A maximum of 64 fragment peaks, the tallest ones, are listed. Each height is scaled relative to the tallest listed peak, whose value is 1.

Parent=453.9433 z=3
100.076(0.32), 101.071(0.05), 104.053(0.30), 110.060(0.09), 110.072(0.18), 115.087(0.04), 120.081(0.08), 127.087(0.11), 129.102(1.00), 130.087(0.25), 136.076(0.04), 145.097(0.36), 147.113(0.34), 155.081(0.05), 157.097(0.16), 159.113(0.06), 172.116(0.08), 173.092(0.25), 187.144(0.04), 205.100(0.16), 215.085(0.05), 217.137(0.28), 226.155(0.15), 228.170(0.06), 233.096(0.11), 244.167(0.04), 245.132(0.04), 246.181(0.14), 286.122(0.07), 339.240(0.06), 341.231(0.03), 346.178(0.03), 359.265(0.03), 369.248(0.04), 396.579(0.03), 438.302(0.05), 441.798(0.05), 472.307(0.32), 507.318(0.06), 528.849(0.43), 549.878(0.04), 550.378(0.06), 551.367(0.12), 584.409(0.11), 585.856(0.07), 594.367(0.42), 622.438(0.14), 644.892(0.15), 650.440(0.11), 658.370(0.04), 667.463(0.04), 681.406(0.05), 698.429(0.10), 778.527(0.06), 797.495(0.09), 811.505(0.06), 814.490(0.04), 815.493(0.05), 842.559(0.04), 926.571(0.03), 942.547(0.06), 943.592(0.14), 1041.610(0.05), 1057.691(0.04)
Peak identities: y1-H2O (129.102), y9++ (528.849), y10++ (594.367), a2 (145.097), y1 (147.113), y8++ (472.307), imm M (104.053), int. MI-CO (217.137), b2 (173.092), y1-NH3 (130.087), int. TM-CO (205.100), y11++ (644.892), y2 (246.181), int. TM (233.096), b3-H2O (286.122), y10-NH3++ (585.856), y2-H2O (228.170), b2-H2O (155.081), imm Q (101.071), int. TM-H2O (215.085), int. MI (245.132), y7 (842.559), y8-NH3 (926.571), y10+++ (396.579), int. TMI (346.178), int. RLA (341.231)
First choice: ATMITKRLAQVK (confidence 99%)
Monoisotopic mass: 1358.8068 Da; Precursor error: +0.9 ppm; Intensity explained: 62%; Bonds covered: 7 of 11; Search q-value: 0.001; Species: Homo sapiens; Observed mass: 1358.808 Da

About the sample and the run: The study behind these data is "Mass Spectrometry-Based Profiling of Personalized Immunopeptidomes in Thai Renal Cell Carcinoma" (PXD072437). In terms of species, the sample is from Homo sapiens. Undigested sample; no protease applied. The instrument was Q Exactive HF.